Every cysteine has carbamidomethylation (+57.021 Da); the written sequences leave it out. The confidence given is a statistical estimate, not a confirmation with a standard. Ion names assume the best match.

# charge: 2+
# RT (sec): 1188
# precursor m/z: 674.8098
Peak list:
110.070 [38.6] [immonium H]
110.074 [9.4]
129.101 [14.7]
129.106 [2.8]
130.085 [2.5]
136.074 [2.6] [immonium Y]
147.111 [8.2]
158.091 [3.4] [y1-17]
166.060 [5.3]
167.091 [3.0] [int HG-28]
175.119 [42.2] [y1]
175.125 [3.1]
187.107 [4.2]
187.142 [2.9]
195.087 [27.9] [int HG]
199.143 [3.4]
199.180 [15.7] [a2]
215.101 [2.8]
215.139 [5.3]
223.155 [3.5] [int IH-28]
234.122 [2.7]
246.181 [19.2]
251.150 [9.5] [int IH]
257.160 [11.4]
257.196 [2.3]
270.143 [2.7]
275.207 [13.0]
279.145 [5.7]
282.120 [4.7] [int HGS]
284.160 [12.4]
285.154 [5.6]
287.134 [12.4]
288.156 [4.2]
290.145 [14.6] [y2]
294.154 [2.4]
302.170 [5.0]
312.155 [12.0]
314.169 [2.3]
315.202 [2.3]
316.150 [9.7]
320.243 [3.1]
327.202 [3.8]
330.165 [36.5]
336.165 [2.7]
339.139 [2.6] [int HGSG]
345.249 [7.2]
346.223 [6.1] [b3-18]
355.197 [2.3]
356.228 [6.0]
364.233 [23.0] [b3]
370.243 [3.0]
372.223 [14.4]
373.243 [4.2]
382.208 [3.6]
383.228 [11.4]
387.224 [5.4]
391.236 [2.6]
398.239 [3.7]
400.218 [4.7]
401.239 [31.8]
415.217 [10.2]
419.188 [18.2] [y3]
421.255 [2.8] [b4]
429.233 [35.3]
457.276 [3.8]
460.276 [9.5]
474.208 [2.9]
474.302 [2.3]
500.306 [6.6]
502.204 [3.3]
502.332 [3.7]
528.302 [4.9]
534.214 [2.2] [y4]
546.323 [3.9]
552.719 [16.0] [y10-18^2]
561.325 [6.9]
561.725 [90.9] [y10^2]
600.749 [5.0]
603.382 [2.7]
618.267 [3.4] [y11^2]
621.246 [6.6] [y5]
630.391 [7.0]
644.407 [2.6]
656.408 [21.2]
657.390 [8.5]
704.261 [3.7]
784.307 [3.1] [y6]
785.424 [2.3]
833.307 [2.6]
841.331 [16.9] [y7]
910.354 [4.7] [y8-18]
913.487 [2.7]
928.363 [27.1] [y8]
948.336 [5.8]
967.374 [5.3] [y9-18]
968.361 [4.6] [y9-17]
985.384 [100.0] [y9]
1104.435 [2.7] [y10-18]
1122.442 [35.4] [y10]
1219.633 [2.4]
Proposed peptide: IIHGSGYSDEDR
ID confidence: 0.99
Molecular formula: C56H85N17O22; Theoretical neutral mass: 1347.6055 Da; Precursor mass error: -0.3 ppm; Bond coverage: 11 of 11; Taxon: Homo sapiens

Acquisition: Material from Homo sapiens was analysed. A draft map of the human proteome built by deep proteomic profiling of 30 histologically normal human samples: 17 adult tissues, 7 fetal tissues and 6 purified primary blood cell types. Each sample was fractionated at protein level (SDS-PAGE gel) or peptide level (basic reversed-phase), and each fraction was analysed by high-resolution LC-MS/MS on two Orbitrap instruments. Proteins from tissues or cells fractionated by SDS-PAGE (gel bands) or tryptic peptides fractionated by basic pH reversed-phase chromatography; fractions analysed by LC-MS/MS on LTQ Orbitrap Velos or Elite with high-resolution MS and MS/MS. Sample details: clinical group: histologically normal; time: adult; material: prostate; extract: basic reversed-phase peptide fractionation; method: basic reversed-phase fractionation, LTQ Orbitrap Elite; fraction: 02. Protein cleavage by trypsin. The peptide ions were fragmented by HCD.